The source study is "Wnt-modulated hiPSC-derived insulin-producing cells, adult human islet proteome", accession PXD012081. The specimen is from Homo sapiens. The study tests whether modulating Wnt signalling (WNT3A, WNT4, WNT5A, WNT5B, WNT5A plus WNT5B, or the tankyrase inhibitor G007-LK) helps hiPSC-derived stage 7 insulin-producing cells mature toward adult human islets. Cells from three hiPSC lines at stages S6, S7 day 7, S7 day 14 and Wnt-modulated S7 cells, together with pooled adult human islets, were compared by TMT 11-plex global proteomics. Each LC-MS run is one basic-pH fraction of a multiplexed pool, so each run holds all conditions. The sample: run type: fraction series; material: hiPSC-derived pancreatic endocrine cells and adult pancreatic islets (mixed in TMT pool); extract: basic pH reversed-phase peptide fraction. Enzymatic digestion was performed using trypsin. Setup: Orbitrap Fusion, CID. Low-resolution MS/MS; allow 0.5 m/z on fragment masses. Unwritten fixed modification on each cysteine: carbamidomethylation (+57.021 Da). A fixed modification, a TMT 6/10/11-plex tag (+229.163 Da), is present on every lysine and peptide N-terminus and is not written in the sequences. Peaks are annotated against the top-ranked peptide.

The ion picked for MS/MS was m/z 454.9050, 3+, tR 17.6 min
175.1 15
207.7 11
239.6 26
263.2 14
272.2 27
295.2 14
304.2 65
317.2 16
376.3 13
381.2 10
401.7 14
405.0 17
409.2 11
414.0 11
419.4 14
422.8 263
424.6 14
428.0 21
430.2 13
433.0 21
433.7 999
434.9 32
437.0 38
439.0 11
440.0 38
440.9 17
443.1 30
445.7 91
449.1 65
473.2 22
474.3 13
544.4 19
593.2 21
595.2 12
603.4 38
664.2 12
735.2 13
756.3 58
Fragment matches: 239.6 y3(2+), 304.2 y4(2+), 756.3 b5, 449.1 precursor-H2O(3+)
Proposed peptide: SLNPDEM[Oxidation]RR
Estimated probability: 90%
Modified residues: oxidation on M7; Chemical formula: C52[13C]4H96N17[15N]O19S; Monoisotopic mass: 1361.6924 Da; Explained intensity: 10%; Cleavages seen: 2 of 8; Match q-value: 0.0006; Source protein: Importin subunit alpha-5 (KPNA1, P52294); Location: 18-26; Species: Homo sapiens; Observed mass: 1361.693 Da